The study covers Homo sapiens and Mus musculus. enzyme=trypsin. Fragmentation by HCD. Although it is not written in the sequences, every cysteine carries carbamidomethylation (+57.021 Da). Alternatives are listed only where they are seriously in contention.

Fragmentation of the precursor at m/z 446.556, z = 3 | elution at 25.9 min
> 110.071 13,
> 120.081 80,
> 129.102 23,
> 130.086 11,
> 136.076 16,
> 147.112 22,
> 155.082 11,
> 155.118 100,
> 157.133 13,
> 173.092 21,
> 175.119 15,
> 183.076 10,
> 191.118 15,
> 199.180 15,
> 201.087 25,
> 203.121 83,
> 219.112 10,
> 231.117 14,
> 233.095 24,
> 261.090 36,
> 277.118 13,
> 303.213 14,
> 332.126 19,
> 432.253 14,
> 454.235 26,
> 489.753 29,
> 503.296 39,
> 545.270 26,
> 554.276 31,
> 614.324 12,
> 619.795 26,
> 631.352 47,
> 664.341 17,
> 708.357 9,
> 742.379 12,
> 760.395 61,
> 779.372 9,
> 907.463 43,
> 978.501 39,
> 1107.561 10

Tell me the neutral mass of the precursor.
First m/z − 1.00728, then × 3: 1336.646 Da.

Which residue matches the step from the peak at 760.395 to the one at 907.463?
With a residue mass of 147.068, phenylalanine (F) matches the gap of 147.068.

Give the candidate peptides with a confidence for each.
  VMEAFEQAERK, high

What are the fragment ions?
120.081 = immonium F; 129.102 = y1-H2O; 130.086 = y1-NH3; 147.112 = y1; 173.092 = internal-EA-CO; 183.076 = internal-EA-H2O; 191.118 = internal-AF-CO; 201.087 = internal-EA; 203.121 = a2; 219.112 = internal-AF; 231.117 = b2; 233.095 = internal-ME-CO; 261.090 = internal-ME; 277.118 = internal-FE; 303.213 = y2; 332.126 = internal-MEA; 432.253 = y3; 454.235 = y7++; 489.753 = y8++; 503.296 = y4; 545.270 = y9-H2O++; 554.276 = y9++; 614.324 = y5-NH3; 619.795 = y10++; 631.352 = y5; 742.379 = y6-H2O; 760.395 = y6; 907.463 = y7; 978.501 = y8

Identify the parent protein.
2-oxoisovalerate dehydrogenase subunit alpha, mitochondrial (BCKDHA, P12694, Homo sapiens), residues 390 to 400 (other genes whose proteins hold it: 1).

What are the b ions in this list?
b2.